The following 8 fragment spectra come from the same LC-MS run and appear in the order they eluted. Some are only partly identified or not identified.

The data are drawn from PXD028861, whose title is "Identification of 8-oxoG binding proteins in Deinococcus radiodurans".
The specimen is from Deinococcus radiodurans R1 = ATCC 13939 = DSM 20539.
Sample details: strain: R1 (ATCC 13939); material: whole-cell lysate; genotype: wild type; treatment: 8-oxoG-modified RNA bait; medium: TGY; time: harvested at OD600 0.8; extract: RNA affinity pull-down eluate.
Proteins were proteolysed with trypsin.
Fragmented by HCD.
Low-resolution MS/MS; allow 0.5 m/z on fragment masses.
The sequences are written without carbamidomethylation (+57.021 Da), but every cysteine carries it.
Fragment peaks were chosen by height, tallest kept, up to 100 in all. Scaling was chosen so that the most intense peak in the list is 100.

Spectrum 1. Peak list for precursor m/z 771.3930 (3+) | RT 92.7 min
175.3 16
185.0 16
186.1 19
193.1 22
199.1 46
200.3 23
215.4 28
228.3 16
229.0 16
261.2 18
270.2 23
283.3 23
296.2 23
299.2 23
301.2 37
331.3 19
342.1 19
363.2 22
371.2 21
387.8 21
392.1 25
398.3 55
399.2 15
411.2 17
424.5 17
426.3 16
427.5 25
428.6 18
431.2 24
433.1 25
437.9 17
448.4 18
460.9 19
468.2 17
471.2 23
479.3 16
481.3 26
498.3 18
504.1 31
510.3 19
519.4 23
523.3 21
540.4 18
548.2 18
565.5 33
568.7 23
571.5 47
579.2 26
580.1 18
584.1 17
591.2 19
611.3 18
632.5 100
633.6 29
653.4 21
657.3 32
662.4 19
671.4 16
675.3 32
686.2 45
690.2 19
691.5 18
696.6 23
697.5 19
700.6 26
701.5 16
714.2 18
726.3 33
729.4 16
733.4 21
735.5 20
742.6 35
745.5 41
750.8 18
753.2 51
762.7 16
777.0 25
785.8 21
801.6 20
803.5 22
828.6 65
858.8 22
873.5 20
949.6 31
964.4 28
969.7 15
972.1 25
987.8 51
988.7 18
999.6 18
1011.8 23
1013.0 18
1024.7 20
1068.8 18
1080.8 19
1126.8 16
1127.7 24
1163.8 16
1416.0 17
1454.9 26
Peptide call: VEGM[Oxidation]APVQPGDQVELLIDQTR via the M+1 peak (very high, 99%)
PTMs: oxidation on M4 | Molecular formula: C98H163N27O35S | Protein: Sugar ABC transportor, ATP-binding protein (DR_2153, Q9RSH1) | Organism: Deinococcus radiodurans | Measured neutral mass: 2311.157 Da (M+1 peak)
Ion assignments:
* 175.3 = y1
* 433.1 = b4
* 519.4 = y4
* 632.5 = y5
* 633.6 = y5 13C
* 700.6 = b7
* 742.6 = y13++
* 745.5 = y6
* 828.6 = b8
* 858.8 = y7
* 969.7 = y8-H2O
* 987.8 = y8
* 988.7 = y8 13C

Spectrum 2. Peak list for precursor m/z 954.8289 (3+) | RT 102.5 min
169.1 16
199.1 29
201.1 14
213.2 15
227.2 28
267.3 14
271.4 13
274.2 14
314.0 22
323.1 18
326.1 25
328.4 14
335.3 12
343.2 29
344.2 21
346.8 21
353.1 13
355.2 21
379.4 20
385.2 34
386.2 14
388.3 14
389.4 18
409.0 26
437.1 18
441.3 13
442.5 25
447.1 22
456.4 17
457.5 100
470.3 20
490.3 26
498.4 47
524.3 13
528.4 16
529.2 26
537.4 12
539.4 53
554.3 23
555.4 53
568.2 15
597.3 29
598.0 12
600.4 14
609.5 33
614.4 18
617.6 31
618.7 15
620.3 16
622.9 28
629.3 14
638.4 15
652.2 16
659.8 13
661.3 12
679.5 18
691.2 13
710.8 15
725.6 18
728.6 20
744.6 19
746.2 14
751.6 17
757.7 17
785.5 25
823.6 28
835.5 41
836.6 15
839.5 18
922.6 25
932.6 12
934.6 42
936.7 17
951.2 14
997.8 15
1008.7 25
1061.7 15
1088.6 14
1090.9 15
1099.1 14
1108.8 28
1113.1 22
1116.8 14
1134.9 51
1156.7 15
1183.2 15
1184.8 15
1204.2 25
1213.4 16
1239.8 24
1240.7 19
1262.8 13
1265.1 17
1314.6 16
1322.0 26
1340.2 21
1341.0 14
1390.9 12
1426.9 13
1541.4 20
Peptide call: LPGLEVDQQQIVDSTGALVM[Oxidation]PDPVPAR via the M+1 peak (very high, 98%)
PTMs: oxidation on M20 | Molecular formula: C124H205N33O42S | Protein: Dihydrolipoyl dehydrogenase (DR_2370, Q9RRW5) | Organism: Deinococcus radiodurans | Measured neutral mass: 2861.465 Da (M+1 peak)
Ion assignments:
* 343.2 = y3
* 442.5 = y4
* 539.4 = y5
* 609.5 = b6
* 751.6 = y7
* 835.5 = b8-NH3
* 836.6 = b8-NH3 13C
* 1108.8 = b10
* 1426.9 = y14

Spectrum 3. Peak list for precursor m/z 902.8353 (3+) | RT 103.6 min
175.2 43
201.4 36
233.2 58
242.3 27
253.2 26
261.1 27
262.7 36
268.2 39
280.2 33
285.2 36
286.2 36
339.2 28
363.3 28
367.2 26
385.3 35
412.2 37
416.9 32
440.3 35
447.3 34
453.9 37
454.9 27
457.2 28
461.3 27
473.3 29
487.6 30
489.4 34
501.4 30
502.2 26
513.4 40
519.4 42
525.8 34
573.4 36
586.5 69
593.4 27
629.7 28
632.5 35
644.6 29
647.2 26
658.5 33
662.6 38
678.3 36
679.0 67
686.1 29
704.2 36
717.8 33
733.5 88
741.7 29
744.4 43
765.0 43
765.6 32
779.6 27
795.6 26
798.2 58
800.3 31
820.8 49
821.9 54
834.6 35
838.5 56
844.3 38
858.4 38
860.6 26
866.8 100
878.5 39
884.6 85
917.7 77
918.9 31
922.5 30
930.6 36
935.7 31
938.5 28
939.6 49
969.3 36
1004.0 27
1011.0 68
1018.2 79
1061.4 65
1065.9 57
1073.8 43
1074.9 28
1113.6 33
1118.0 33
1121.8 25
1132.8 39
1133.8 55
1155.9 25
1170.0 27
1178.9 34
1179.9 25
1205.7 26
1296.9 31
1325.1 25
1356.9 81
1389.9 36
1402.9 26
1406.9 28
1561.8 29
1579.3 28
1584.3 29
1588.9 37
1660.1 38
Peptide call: LSPSSLSPLRPDVPDGGIAIFPLQTK via the M+1 peak (very high, 99%)
PTMs: none | Molecular formula: C123H201N31O37 | Protein: histidine kinase (DR_1174, Q9RV56) | Organism: Deinococcus radiodurans | Measured neutral mass: 2705.484 Da (M+1 peak)
Ion assignments:
* 201.4 = b2
* 367.2 = b4-H2O or y6++
* 385.3 = b4
* 489.4 = y4
* 586.5 = y5
* 679.0 = y13++ or y19+++
* 733.5 = y6
* 834.6 = y16++
* 838.5 = b17++
* 917.7 = y8
* 918.9 = y8 13C
* 930.6 = b19++
* 969.3 = y18++
* 1061.4 = y20++
* 1118.0 = y21++
* 1296.9 = y25++
* 1356.9 = y13
* 1561.8 = b15

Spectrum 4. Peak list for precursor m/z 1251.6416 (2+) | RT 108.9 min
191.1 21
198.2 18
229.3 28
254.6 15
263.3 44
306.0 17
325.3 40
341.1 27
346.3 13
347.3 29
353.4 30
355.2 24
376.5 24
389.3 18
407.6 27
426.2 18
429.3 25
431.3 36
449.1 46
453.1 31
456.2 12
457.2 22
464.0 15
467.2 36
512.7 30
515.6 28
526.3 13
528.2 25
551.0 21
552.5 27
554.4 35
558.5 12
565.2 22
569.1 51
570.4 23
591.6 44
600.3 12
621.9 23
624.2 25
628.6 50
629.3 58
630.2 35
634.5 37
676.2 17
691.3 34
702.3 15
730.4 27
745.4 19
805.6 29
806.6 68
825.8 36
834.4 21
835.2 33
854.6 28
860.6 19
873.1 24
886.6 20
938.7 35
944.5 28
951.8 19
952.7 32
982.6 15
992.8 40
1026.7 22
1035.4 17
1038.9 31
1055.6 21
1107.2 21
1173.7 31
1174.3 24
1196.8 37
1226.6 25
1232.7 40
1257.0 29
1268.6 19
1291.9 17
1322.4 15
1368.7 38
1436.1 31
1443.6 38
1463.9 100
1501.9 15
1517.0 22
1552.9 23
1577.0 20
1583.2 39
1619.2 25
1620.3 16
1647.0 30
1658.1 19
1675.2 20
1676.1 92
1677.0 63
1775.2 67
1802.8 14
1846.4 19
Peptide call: LDEQGNAVGTGEYETLPVQ[Deamidated]LVLR (very low, 35%)
Measured neutral mass: 2501.269 Da
Ion assignments:
* 229.3 = b2
* 526.3 = b5-NH3
* 825.8 = y7
* 938.7 = y8
* 1463.9 = b14
* 1619.2 = y14
* 1620.3 = y14 13C
* 1658.1 = y15-H2O
* 1676.1 = y15
* 1677.0 = y15 13C
* 1775.2 = y16
* 1846.4 = y17

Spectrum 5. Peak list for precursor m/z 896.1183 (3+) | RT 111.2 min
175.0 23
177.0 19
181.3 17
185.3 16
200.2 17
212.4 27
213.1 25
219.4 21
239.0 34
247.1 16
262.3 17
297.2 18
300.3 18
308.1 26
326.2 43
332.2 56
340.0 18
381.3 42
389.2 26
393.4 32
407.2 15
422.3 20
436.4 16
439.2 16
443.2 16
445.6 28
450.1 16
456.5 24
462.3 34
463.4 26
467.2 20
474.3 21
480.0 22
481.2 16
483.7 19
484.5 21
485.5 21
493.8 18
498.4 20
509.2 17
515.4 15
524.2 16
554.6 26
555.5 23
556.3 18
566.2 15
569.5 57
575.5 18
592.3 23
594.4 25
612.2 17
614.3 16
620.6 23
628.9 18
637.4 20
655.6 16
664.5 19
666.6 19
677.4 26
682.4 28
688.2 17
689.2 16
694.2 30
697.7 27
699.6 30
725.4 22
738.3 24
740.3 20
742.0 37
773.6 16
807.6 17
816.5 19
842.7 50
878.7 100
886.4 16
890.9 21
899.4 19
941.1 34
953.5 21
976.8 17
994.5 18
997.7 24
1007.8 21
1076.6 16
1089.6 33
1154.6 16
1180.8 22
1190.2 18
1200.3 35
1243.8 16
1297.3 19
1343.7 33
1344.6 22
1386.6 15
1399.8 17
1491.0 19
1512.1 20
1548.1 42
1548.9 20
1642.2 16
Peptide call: NPNTAAILTEIGFGDSDQEGPLLANK via the M+1 peak (very high, 99%)
PTMs: none | Molecular formula: C116H185N31O42 | Protein: N-acetylmuramoyl-L-alanine amidase, putative (DR_1387, Q9RUJ9) | Organism: Deinococcus radiodurans | Measured neutral mass: 2685.333 Da (M+1 peak)
Ion assignments:
* 212.4 = b2
* 326.2 = b3
* 332.2 = y3
* 445.6 = y4
* 485.5 = y9++
* 498.4 = b5
* 569.5 = b6
* 655.6 = y6
* 664.5 = b7-H2O
* 682.4 = b7
* 878.7 = b9-H2O
* 1180.8 = y23++
* 1343.7 = y13
* 1344.6 = y13 13C
* 1399.8 = b14
* 1491.0 = y14
* 1548.1 = y15
* 1548.9 = y15 13C

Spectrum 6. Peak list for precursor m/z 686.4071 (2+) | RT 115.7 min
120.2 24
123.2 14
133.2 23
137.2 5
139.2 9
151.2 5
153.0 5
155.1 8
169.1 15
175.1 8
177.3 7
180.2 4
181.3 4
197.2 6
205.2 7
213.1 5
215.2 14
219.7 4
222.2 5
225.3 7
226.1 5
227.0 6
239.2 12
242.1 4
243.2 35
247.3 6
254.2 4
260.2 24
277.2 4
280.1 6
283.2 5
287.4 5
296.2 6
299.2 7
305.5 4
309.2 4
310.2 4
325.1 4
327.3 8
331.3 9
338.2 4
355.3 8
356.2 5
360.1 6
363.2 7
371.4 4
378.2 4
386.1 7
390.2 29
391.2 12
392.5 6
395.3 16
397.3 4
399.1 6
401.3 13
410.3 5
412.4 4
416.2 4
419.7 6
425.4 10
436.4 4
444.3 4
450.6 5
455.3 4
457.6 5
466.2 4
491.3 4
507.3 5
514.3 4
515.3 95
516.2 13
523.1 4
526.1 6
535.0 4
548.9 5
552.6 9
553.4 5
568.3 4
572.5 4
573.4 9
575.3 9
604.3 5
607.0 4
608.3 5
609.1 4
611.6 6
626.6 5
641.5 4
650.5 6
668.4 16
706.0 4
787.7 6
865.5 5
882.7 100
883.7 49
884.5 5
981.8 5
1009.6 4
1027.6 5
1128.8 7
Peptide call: ELFVPVIGDIIR via the M+1 peak (very high, 99%)
PTMs: none | Molecular formula: C65H107N15O17 | Protein: Phospholipid/glycerol acyltransferase domain-containing protein (DR_2587, Q9RRA7) | Organism: Deinococcus radiodurans | Measured neutral mass: 1370.800 Da (M+1 peak)
Ion assignments:
* 120.2 = F immonium
* 175.1 = y1
* 215.2 = a2
* 243.2 = b2
* 390.2 = b3
* 401.3 = y3
* 568.3 = b5-H2O
* 573.4 = y5
* 668.4 = y6-H2O
* 865.5 = y8-NH3
* 882.7 = y8
* 883.7 = y8 13C
* 1128.8 = y10

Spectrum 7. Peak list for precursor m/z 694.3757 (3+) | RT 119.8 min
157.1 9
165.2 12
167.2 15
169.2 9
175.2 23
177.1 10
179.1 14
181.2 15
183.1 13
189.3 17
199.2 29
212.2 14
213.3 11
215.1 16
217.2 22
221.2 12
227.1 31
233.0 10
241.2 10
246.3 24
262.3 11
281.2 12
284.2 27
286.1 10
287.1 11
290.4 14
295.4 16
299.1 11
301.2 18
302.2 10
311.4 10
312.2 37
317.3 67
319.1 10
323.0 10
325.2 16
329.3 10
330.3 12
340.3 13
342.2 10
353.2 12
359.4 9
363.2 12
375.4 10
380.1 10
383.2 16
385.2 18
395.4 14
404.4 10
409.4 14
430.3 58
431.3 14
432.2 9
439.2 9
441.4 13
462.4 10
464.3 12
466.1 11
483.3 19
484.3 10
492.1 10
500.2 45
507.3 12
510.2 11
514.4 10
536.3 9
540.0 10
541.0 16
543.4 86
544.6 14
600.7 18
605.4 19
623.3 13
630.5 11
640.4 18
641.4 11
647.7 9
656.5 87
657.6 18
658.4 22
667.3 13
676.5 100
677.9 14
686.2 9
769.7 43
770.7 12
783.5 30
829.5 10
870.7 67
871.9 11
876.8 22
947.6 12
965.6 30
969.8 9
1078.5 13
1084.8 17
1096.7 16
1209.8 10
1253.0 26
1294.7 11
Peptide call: DTLPEGTDPADVTLLLLAAR (very high, 99%)
PTMs: none | Molecular formula: C91H153N23O32 | Precursor mass error: +0.0 ppm | Protein: Ribosomal protein S2-related protein (DR_2241, Q9RS86) | Organism: Deinococcus radiodurans | Measured neutral mass: 2080.105 Da
Ion assignments:
* 175.2 = y1
* 217.2 = b2
* 246.3 = y2
* 312.2 = b3-H2O
* 317.3 = y3
* 330.3 = b3
* 430.3 = y4
* 431.3 = y4 13C
* 543.4 = y5
* 544.6 = y5 13C
* 656.5 = y6
* 657.6 = y6 13C
* 769.7 = y7
* 770.7 = y7 13C
* 829.5 = b8
* 870.7 = y8
* 876.8 = y17++
* 969.8 = y9
* 1084.8 = y10
* 1253.0 = y12
* 1294.7 = b13-H2O

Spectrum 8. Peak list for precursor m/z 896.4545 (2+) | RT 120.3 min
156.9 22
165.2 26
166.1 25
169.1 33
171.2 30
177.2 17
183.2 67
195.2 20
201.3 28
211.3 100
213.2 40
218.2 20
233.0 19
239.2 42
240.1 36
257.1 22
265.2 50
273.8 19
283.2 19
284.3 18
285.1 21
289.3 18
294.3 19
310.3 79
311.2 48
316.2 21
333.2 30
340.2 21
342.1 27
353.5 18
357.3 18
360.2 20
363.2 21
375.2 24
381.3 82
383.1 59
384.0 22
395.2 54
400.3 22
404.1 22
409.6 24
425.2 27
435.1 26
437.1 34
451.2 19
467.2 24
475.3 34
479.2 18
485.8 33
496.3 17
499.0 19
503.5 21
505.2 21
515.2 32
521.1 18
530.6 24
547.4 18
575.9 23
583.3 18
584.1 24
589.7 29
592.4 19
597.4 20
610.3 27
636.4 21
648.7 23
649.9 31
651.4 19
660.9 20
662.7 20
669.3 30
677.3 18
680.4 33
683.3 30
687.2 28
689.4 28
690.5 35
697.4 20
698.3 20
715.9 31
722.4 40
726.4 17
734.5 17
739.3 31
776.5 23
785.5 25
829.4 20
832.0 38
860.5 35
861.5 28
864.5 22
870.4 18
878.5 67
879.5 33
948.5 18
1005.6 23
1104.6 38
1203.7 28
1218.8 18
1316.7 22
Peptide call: GVTVDCGGDSVGVLPIVF via the M+1 peak (high, 85%)
PTMs: only the fixed ones | Molecular formula: C79H127N19O26S | Protein: Copper amine oxidase-like N-terminal domain-containing protein (DR_1699, Q9RTQ7) | Organism: Deinococcus radiodurans | Measured neutral mass: 1790.894 Da (M+1 peak)
Ion assignments:
* 265.2 = y2
* 357.3 = b4
* 475.3 = y4
* 689.4 = b7
* 726.4 = y7-H2O
* 948.5 = b10
* 1104.6 = b12
* 1203.7 = b13
* 1316.7 = b14